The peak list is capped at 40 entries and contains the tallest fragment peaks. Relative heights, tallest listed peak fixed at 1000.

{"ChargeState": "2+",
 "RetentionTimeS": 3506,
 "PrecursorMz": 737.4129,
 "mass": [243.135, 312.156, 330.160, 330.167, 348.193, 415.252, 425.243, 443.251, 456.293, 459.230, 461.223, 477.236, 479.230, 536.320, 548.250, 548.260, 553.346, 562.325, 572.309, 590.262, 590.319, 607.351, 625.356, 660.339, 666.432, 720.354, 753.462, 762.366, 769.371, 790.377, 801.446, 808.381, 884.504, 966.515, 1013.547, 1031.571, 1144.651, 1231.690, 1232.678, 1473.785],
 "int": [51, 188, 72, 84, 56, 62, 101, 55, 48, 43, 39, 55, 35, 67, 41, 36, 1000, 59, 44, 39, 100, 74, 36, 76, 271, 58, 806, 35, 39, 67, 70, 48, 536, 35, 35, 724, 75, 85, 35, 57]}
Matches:
1. IESIFMSLPPIAR, probability 99%
Monoisotopic mass: 1472.8061 Da
Share of listed intensity explained: 83%
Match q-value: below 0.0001
Ion assignments: 456.29 is y4 | 553.35 is y5 | 666.43 is y6 | 753.46 is y7 | 884.50 is y8 | 1031.57 is y9 | 1144.65 is y10 | 1231.69 is y11 | 243.14 is b2 | 330.17 is b3 | 443.25 is b4 | 590.32 is b5 | 536.32 is y5-NH3 | 312.16 is b3-H2O | 425.24 is b4-H2O | 572.31 is b5-H2O | 790.38 is b7-H2O | 562.33 is a5 | 348.19 is internal-SIF | 477.24 is internal-ESIF | 479.23 is internal-SIFM

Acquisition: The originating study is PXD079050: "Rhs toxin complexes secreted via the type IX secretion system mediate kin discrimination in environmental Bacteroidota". The sample was obtained from Chryseobacterium nematophagum. The protease here was trypsin. Instrument for these spectra: timsTOF HT.